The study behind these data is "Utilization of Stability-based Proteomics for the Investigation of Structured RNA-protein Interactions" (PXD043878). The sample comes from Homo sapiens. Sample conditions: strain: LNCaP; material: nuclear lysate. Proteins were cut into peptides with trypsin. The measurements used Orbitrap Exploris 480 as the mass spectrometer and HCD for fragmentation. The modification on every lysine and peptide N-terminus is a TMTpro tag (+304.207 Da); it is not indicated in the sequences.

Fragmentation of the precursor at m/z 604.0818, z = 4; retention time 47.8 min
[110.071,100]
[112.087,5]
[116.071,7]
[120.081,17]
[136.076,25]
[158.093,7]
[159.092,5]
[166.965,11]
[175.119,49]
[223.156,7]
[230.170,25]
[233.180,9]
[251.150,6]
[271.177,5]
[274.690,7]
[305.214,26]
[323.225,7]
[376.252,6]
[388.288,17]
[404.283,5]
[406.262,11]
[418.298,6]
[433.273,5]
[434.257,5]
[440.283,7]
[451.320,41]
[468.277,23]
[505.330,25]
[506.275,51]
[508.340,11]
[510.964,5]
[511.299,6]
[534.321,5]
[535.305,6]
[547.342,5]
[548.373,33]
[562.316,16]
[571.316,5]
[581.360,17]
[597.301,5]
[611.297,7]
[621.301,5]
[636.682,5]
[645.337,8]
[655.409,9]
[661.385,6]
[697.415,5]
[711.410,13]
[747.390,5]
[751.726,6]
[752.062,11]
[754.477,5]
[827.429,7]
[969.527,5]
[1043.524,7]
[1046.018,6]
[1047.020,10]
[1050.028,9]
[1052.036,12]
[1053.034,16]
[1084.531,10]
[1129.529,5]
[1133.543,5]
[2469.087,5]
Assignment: AGEVERDLDKADSMIR
Conf.: secure
Not ruled out: none found
Mods: only the fixed ones; Mass error: +2.2 ppm; Source protein: Plectin (PLEC, Q15149); Position in protein: 572-587; Taxon: Homo sapiens; Measured neutral mass: 2412.298 Da; Residues whose order the peaks leave open: E5-D9, K10-A11, S13-I15
Annotation:
imm. R-NH3 112.087
y(1)-NH3 158.093
y(1) 175.119
y(2)-NH3 271.177
intact tag 305.214
b(1) 376.252
b(2) 433.273
y(4) 506.275
a(3) 534.321
b(3) 562.316
y(5) 621.301
b(12)^3 636.682
b(9)^2 645.337
b(4) 661.385